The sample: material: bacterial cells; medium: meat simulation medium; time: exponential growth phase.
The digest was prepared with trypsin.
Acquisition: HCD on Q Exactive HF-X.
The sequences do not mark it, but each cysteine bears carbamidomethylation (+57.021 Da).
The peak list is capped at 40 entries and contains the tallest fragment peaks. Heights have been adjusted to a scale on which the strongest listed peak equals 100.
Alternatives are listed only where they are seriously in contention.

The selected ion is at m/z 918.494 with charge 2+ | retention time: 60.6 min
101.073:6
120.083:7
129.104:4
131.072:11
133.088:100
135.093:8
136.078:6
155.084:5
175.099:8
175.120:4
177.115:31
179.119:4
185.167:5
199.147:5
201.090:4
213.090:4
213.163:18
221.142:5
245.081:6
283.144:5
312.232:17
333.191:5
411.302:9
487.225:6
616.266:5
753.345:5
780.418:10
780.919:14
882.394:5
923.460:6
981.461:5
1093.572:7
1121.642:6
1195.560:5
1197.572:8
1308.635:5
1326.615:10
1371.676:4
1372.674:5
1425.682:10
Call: [-17.0265]-QLFDEVELTNIAVHPK
Conf.: 60%
Alternatives: VLVVVESDNDFATLSAR via the M+1 peak (prob. 15%)
Observed mass: 1834.973 Da
Fragment assignments (best match): F immonium at 120.083 | b4 at 487.225 | b5 at 616.266 | y10 at 1121.642